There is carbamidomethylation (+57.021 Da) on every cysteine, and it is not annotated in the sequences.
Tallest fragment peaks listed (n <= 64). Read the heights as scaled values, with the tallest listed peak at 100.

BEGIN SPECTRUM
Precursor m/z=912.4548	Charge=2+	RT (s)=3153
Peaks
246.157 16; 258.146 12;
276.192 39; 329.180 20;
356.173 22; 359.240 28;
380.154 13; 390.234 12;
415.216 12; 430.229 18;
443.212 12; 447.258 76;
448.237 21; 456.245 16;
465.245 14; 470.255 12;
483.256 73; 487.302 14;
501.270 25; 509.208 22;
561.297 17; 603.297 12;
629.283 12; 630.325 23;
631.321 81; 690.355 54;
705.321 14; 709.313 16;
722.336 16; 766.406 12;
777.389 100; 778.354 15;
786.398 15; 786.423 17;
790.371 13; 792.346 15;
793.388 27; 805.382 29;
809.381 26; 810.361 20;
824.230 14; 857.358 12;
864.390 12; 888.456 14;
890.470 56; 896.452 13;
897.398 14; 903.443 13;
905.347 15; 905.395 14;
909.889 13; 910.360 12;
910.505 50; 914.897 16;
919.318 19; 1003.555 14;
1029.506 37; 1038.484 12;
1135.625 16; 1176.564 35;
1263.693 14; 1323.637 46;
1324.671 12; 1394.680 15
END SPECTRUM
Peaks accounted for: 246.157 -> y2 +AR; 359.240 -> y3 +L; 487.302 -> y4 +Q; 786.423 -> y7 +NNA; 1029.506 -> y9 +NE; 1176.564 -> y10 +F; 1323.637 -> y11 +F; 1394.680 -> y12 +A; 258.146 -> b3 +SGI; 329.180 -> b4 +A; 430.229 -> b5 +T; 501.270 -> b6 +A; 1038.484 -> b10; 483.256 -> b6-H2O; 630.325 -> b7-H2O; 777.389 -> b8-H2O; 903.443 -> parent-H2O++
Possible sequences:
1. SGIATAFFNENNAQLAR - 99%
Modifications: none | Elemental formula: C79H122N24O26 | Theoretical neutral mass: 1822.8962 Da | Precursor error: -0.6 ppm | Intensity explained: 34% | Backbone bonds with an ion: 10 of 16 | Measured neutral mass: 1822.895 Da | Order not shown by the fragments: S1-I3, N9-E10, N11-A13, A16-R17

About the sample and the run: Species: Arabidopsis thaliana. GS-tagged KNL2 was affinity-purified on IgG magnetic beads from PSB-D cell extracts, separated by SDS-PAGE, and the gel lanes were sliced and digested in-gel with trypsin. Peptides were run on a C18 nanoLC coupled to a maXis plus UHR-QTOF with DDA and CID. Recorded for this sample: extract: IgG bead affinity purification, in-gel tryptic digest. Digest: trypsin. The measurements were made on maXis.